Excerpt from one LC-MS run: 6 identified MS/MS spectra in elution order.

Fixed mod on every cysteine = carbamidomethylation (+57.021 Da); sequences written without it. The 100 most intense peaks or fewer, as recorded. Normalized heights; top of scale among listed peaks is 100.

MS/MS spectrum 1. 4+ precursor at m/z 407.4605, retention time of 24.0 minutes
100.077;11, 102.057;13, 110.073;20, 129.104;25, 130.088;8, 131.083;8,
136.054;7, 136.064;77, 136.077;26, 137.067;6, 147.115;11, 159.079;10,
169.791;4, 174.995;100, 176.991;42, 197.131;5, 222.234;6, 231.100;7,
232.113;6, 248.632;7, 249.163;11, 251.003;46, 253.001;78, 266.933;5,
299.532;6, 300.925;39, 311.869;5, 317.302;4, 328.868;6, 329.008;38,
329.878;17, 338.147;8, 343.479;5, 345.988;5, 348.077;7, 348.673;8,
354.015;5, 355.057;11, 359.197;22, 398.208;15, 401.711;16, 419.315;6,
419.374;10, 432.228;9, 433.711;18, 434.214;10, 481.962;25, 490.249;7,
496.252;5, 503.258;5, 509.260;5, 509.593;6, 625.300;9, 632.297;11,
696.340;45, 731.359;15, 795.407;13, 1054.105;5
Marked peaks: {"147.115": "y1", "359.197": "y3", "496.252": "y4", "248.632": "y4 2+", "625.300": "y5", "696.340": "y6", "348.673": "y6 2+", "795.407": "y7", "398.208": "y7 2+", "490.249": "y13 3+", "509.260": "y14 3+", "159.079": "b2", "129.104": "y1-H2O", "130.088": "y1-NH3", "503.258": "y9-H2O 2+", "131.083": "a2", "338.147": "int AEH", "102.057": "immonium E", "110.073": "immonium H", "509.593": "y14 3+ isotope"}
Leading candidate: TGSKTEEVVAEHPDK
How sure: very high, 99%

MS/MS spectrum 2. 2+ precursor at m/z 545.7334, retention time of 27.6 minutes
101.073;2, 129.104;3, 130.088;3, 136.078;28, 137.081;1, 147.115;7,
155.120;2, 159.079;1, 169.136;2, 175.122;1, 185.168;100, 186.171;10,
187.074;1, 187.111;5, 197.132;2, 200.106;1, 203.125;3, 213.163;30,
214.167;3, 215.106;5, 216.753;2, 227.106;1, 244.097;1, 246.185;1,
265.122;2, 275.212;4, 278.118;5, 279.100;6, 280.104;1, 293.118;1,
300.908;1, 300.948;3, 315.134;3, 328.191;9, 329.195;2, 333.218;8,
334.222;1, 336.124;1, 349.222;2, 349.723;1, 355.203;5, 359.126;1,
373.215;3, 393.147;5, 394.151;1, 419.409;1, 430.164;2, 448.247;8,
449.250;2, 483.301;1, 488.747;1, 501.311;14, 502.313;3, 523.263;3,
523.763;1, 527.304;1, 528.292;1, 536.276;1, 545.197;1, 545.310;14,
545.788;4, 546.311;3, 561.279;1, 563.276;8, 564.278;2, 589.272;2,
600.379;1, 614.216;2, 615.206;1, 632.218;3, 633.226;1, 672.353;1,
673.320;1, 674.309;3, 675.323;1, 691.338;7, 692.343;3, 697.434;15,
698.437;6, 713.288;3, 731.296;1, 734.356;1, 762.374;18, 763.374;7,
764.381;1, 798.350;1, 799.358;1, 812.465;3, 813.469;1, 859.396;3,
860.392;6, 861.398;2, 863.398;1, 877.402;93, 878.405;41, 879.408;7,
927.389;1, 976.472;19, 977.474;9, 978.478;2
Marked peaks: {"147.115": "y1", "373.215": "y3", "536.276": "y4", "927.389": "y7", "293.118": "b2", "130.088": "y1-NH3", "355.203": "y3-H2O", "265.122": "a2", "136.078": "immonium Y", "137.081": "immonium Y isotope"}
Leading candidate: YEM[Oxidation]DYPEK
How sure: high, 90%
Taxon: Carnobacterium divergens

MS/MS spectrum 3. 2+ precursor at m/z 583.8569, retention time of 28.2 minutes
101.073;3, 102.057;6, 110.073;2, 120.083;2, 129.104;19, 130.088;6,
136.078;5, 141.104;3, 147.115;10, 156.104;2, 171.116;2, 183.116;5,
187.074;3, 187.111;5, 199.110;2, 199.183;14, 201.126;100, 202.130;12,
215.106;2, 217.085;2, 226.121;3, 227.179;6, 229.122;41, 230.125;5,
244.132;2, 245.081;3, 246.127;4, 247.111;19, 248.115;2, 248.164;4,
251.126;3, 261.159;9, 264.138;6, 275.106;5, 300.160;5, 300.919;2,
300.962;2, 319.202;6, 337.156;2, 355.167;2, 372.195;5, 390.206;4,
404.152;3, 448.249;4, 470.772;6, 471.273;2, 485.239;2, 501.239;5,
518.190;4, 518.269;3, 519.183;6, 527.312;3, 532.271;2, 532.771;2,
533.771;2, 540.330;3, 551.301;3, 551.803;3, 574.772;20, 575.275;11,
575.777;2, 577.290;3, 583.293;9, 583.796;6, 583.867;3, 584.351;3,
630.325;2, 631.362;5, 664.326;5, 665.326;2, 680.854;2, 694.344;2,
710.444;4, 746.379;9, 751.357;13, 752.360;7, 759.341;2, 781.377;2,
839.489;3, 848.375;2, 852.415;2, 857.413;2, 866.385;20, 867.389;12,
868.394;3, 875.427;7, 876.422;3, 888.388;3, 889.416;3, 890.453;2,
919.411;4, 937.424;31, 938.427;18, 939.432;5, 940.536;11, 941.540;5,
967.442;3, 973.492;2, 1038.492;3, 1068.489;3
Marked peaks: {"147.115": "y1", "540.330": "y5", "710.444": "y7", "839.489": "y8", "940.536": "y9", "470.772": "y9 2+", "527.312": "y10 2+", "227.179": "b2", "129.104": "y1-H2O", "130.088": "y1-NH3", "199.183": "a2", "102.057": "immonium E", "110.073": "immonium H", "471.273": "y9 2+ isotope", "941.540": "y9 isotope"}
Leading candidate: LLTEGIHAGKK
How sure: high, 90%
Taxon: Carnobacterium divergens
Probable co-eluting peptide: DLADSSEEATK (2+, m/z 583.27): b2 229.122, y2 248.164, b3 300.160, y3 319.202, y4 448.249, y5 577.290, y6 664.326, y7 751.357, y8 866.385, y9 937.424

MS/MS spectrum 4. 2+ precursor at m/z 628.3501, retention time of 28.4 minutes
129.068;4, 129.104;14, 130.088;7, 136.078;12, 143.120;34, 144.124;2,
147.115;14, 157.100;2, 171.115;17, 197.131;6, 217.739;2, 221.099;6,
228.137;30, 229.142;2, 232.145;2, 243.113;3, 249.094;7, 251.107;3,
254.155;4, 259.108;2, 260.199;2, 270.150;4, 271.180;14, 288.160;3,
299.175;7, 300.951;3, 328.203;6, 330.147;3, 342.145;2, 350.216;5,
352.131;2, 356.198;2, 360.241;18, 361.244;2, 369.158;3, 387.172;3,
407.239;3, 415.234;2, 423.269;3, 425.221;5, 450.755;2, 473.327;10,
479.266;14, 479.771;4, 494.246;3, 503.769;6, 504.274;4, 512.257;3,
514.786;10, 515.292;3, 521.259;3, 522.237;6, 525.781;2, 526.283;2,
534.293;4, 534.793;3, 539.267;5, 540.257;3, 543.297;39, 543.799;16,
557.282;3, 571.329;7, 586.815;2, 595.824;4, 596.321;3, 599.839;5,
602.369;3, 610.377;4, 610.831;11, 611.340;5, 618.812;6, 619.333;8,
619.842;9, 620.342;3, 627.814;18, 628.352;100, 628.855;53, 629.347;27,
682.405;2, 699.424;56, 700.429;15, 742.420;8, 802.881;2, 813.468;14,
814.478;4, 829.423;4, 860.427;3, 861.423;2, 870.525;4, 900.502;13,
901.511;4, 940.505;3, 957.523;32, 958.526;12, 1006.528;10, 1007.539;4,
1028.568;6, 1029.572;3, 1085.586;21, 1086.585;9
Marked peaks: {"147.115": "y1", "360.241": "y3", "473.327": "y4", "602.369": "y5", "699.424": "y6", "350.216": "y6 2+", "813.468": "y7", "407.239": "y7 2+", "900.502": "y8", "450.755": "y8 2+", "957.523": "y9", "479.266": "y9 2+", "1028.568": "y10", "514.786": "y10 2+", "1085.586": "y11", "543.297": "y11 2+", "599.839": "y12 2+", "171.115": "b2", "228.137": "b3", "299.175": "b4", "356.198": "b5", "129.104": "y1-H2O", "130.088": "y1-NH3", "682.405": "y6-NH3", "940.505": "y9-NH3", "534.293": "y11-H2O 2+", "425.221": "b6-H2O", "539.267": "b7-H2O", "143.120": "a2", "271.180": "a4", "328.203": "a5", "619.842": "precursor-NH3 2+", "628.352": "precursor 2+", "129.068": "int GA", "259.108": "int GSN", "330.147": "int AGSN", "144.124": "a2 isotope", "229.142": "b3 isotope", "361.244": "y3 isotope", "479.771": "y9 2+ isotope", "515.292": "y10 2+ isotope", "534.793": "y11-H2O 2+ isotope", "543.799": "y11 2+ isotope", "620.342": "precursor-NH3 2+ isotope", "628.855": "precursor 2+ isotope", "700.429": "y6 isotope", "814.478": "y7 isotope", "901.511": "y8 isotope", "958.526": "y9 isotope", "1029.572": "y10 isotope", "1086.585": "y11 isotope"}
Leading candidate: GLGAGSNPEIGRK
How sure: very high, 99%
Taxon: Carnobacterium divergens

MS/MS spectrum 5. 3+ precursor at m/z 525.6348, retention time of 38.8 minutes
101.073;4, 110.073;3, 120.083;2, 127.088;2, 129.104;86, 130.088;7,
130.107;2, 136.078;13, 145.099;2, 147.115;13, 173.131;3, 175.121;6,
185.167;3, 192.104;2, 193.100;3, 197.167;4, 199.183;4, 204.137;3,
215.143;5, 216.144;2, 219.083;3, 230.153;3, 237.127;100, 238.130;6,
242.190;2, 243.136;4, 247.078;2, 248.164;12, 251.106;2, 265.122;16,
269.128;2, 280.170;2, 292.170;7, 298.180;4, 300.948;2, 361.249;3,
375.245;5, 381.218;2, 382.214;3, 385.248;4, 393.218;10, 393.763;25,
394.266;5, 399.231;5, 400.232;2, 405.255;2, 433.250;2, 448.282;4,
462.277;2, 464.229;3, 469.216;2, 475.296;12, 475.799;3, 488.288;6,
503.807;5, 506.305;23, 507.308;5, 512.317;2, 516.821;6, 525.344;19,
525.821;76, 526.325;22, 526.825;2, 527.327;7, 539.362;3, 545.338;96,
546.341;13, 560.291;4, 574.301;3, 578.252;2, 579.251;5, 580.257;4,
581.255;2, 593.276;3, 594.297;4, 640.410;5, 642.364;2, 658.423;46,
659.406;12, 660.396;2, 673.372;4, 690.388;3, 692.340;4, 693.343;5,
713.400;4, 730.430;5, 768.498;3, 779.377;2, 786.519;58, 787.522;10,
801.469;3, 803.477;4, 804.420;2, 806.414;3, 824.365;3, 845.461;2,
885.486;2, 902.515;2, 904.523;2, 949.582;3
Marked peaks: {"175.121": "y1", "730.430": "y7", "801.469": "y8", "902.515": "y9", "642.364": "y13 2+", "292.170": "b2", "560.291": "b5", "673.372": "b6", "845.461": "b8", "713.400": "y7-NH3", "885.486": "y9-NH3", "269.128": "int PNG", "382.214": "int PNGI", "136.078": "immonium Y"}
Leading candidate: KYPNGITAANGLTVR
How sure: very high, 99%
Probable co-eluting peptide: TYKIPSLTK (2+, m/z 525.82): y1 147.115, y2 248.164, b2 265.122, y3 361.249, b3 393.218, y4 448.282, b4 506.305, y5 545.338, y6 658.423, b6 690.388, y7 786.519, b7 803.477, b8 904.523, y8 949.582

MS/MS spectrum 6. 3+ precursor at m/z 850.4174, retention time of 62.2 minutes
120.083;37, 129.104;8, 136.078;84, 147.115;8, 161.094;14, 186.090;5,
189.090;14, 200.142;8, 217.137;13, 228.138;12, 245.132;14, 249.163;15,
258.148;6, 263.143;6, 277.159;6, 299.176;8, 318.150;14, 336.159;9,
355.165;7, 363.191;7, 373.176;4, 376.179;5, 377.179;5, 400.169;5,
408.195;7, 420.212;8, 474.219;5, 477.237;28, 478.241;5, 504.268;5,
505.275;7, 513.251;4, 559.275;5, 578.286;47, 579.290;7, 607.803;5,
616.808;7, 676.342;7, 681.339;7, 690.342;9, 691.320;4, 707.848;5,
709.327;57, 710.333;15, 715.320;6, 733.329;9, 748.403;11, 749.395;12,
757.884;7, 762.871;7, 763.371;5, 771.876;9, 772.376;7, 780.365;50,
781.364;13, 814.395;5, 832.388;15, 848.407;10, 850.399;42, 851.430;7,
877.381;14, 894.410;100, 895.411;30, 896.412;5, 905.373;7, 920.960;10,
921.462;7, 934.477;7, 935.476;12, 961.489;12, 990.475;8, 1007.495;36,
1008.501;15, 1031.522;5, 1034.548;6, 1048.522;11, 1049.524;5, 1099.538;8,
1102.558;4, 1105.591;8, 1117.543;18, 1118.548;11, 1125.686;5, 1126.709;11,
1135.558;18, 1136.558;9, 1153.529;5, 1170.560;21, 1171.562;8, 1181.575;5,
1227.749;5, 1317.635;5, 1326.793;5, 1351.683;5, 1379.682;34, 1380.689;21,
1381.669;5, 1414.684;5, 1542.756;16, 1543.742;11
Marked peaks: {"147.115": "y1", "363.191": "y3", "420.212": "y4", "477.237": "y5", "578.286": "y6", "709.327": "y7", "355.165": "y7 2+", "780.365": "y8", "894.410": "y9", "1007.495": "y10", "1170.560": "y11", "1317.635": "y12", "1414.684": "y13", "707.848": "y13 2+", "189.090": "b2", "336.159": "b3", "848.407": "b7", "961.489": "b8", "1048.522": "b9", "1135.558": "b10", "616.808": "b11 2+", "1379.682": "b12", "690.342": "b12 2+", "1542.756": "b13", "771.876": "b13 2+", "920.960": "b16 2+", "129.104": "y1-H2O", "258.148": "y2-H2O", "691.320": "y7-H2O", "877.381": "y9-NH3", "990.475": "y10-NH3", "1153.529": "y11-NH3", "318.150": "b3-H2O", "1117.543": "b10-H2O", "559.275": "b10-H2O 2+", "607.803": "b11-H2O 2+", "681.339": "b12-H2O 2+", "762.871": "b13-H2O 2+", "161.094": "a2", "1351.683": "a12", "186.090": "int NA", "200.142": "int IN-CO", "217.137": "int PF-CO", "228.138": "int IN", "245.132": "int PF", "249.163": "int YI-CO", "277.159": "int YI", "299.176": "int INA", "400.169": "int DFH", "408.195": "int PFY", "513.251": "int LDFH", "120.083": "immonium F", "136.078": "immonium Y", "478.241": "y5 isotope", "579.290": "y6 isotope", "710.333": "y7 isotope", "763.371": "b13-H2O 2+ isotope", "772.376": "b13 2+ isotope", "781.364": "y8 isotope", "895.411": "y9 isotope", "896.412": "y9 2nd isotope", "921.462": "b16 2+ isotope", "1008.501": "y10 isotope", "1049.524": "b9 isotope", "1118.548": "b10-H2O isotope", "1136.558": "b10 isotope", "1171.562": "y11 isotope", "1380.689": "b12 isotope"}
Leading candidate: TSFLDFHLSSPFYINAMTGGSEK
How sure: very high, 99%
Taxon: Carnobacterium divergens

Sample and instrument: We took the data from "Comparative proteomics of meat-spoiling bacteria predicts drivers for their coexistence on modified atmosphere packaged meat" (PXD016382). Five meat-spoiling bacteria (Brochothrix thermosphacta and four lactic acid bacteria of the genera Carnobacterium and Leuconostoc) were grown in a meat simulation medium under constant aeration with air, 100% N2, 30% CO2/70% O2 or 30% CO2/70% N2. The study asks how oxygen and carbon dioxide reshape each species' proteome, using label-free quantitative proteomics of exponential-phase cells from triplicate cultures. Sample details: material: bacterial cells; medium: meat simulation medium; time: exponential growth phase. The peptides come from proteins digested with trypsin. Acquisition: HCD on Q Exactive HF-X.